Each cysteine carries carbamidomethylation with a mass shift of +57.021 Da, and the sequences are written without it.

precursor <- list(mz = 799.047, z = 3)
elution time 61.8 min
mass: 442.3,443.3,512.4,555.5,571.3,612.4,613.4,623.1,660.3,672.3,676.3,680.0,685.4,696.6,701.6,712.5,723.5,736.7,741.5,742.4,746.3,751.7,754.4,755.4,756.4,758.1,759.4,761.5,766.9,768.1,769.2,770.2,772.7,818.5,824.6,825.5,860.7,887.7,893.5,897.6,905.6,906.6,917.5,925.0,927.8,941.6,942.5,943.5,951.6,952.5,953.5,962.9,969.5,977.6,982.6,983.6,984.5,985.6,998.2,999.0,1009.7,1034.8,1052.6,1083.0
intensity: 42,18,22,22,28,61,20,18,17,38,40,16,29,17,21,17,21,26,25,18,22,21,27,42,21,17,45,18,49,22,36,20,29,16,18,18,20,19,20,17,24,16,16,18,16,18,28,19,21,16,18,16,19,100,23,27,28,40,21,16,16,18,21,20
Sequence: (+27.99)-MVPQKPM(+15.99)CVEVFNDYAPLGR
ID confidence: strong, 85%
Bonds covered: 6 of 19
Residues the ladder does not order: M1-K5, P6-E10, N13-D14, Y15-A16, P17-R20
Ions assigned: 442.3 y4, 612.4 b5, 613.4 b5 isotope, 623.1 b10++, 672.3 b11++, 676.3 y6, 746.3 y19+++ or b12++, 860.7 b14++, 905.6 y8, 906.6 y8 isotope, 977.6 b16++, 1052.6 y9

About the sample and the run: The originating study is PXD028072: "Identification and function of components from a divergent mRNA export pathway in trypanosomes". Sampled organism(s): Trypanosoma cruzi Dm28c. The sample: strain: Dm28c; genotype: wild type. Proteins were cut into peptides with trypsin. Measurements were performed with LTQ Orbitrap XL ETD as the instrument. Fragment m/z values are accurate only to about 0.5.